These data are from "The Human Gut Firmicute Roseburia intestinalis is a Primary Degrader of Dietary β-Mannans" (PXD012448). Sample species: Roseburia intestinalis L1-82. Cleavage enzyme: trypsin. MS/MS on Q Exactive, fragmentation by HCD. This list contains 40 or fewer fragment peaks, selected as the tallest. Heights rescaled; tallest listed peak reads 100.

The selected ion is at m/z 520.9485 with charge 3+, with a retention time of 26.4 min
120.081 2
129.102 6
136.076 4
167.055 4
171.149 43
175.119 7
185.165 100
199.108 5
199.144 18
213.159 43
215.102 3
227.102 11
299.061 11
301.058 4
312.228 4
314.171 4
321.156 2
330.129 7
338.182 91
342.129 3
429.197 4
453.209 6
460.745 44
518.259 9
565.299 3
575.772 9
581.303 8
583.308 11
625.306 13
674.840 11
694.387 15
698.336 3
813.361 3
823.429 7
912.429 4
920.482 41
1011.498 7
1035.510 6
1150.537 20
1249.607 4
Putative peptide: VIVVDDPELKDYR
Confidence in the match: 99%
Modified residues: none
Elemental formula: C70H113N17O23
Monoisotopic mass: 1559.8195 Da
Error: +2.7 ppm
Intensity explained: 92%
Backbone bonds with an ion: 11 of 12
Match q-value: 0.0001
Source protein: Caffeyl-CoA reductase-Etf complex subunit CarE (etfA, C7G573)
Position in protein: 66-78
Species: Roseburia intestinalis
Observed mass: 1559.824 Da
Annotation: a2 (185.165), y2 (338.182), y7^2 (460.745), internal VV-CO (171.149), b2 (213.159), y7 (920.482), y9 (1150.537), internal VV (199.144), y5 (694.387), y10^2 (625.306), y11^2 (674.840), internal PELKD (583.308), internal PE (227.102), y8^2 (518.259), y9^2 (575.772), y4 (581.303), y6 (823.429), internal VDD (330.129), y1 (175.119), y3 (453.209), y8 (1035.510), internal PE-CO (199.108), internal VVD (314.171), internal VVDD (429.197), b3 (312.228), imm(Y) (136.076), y10 (1249.607), internal VD (215.102), internal DPE (342.129), y2-NH3 (321.156)